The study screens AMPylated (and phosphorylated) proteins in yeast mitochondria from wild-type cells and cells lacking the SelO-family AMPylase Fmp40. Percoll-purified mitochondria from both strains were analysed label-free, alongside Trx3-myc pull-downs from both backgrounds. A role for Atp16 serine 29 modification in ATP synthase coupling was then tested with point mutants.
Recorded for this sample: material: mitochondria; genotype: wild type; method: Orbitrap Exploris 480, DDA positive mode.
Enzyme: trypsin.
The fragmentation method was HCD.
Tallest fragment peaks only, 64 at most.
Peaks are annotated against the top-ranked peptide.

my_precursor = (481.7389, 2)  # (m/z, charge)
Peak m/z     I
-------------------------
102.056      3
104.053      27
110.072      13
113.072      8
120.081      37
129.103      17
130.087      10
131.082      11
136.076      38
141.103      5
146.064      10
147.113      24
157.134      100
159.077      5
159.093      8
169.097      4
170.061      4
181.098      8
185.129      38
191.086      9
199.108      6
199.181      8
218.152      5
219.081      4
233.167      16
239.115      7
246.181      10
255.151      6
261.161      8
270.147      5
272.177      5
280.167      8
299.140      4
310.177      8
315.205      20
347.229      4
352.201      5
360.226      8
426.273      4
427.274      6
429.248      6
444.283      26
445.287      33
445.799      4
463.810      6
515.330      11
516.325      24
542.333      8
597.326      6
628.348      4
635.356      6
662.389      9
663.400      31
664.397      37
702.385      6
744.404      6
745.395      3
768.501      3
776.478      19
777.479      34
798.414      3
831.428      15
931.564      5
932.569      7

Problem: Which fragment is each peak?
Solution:
- y1 +K, 147.113
- y2 +Y, 310.177
- y5 +SSL, 597.326
- y7 +SF, 831.428
- b2 +MS, 219.081
- y1-H2O, 129.103
- y1-NH3, 130.087
- a2, 191.086
- immonium M, 104.053
- immonium F, 120.081
- immonium Y, 136.076

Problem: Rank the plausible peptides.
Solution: MSFSSLYK
Probability correct: 0.99

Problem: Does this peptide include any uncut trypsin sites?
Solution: Count: 0.